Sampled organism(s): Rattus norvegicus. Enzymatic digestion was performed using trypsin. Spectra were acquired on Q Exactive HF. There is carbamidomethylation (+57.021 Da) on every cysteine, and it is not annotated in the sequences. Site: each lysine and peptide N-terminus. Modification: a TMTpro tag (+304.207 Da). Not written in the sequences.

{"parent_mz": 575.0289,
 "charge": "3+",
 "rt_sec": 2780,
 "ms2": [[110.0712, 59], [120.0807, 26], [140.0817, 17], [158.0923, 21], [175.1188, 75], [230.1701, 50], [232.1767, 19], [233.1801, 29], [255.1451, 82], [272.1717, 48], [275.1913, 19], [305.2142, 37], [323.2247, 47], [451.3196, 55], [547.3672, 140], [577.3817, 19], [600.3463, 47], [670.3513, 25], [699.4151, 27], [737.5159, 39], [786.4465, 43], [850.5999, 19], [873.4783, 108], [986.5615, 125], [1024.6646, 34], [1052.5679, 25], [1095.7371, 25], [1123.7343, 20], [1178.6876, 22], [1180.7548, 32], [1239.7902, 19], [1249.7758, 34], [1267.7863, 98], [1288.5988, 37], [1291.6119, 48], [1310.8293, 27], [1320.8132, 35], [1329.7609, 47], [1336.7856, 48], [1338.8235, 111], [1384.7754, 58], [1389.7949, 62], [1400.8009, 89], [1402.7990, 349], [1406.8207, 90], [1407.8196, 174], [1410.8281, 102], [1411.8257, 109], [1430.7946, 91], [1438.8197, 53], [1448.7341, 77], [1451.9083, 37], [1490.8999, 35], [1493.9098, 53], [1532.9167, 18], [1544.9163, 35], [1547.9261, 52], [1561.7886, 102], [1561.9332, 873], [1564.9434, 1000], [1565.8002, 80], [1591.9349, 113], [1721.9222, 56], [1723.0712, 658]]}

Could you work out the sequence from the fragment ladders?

Neutral precursor mass: 1722.065 Da, from m/z 575.0289 at charge 3+.

y ions in order from the C-terminus, measured from water plus a proton (19.018):
y1 175.1188: +156.1010 = R
y2 272.1717: +97.0529 = P
y ion 600.3463: +328.1746 = an unresolved gap
y ion 699.4151: +99.0688 = V
y ion 786.4465: +87.0314 = S
y ion 873.4783: +87.0318 = S
y ion 986.5615: +113.0832 = L/I
End of the y ladder to MH+: 736.51 = K(+304.21) with the terminal +304.21

b series read N-terminus first; origin at a proton (1.007):
b1 737.5159: +736.5086 = K(+304.21) with the terminal +304.21
b2 850.5999: +113.0840 = L/I
b4 1024.6646: +174.0647 = maybe S + S
b5 1123.7343: +99.0697 = V
b6 1180.7548: +57.0205 = G
b7 1267.7863: +87.0315 = S
b8 1338.8235: +71.0372 = A
b9 1451.9083: +113.0848 = L/I
Remaining mass between the last b ion and MH+ - H2O: 253.15 = a gap that could be P + R

matched_peptide = KISSVGSALPR; calculated_mass = 1722.065 Da. Telling L from I takes more than these masses.

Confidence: very high
Ion assignments:
1723.0712: precursor
986.5615: y10
1338.8235: b8
873.4783: y9
1267.7863: b7
255.1451: y2-17
175.1188: y1
272.1717: y2
600.3463: y6
786.4465: y8
737.5159: b1
1451.9083: b9
305.2142: intact tag
1320.8132: b8-18
1024.6646: b4
1249.7758: b7-18
1180.7548: b6
699.4151: y7
1310.8293: a8
1095.7371: a5
158.0923: y1-17
1123.7343: b5
1239.7902: a7
850.5999: b2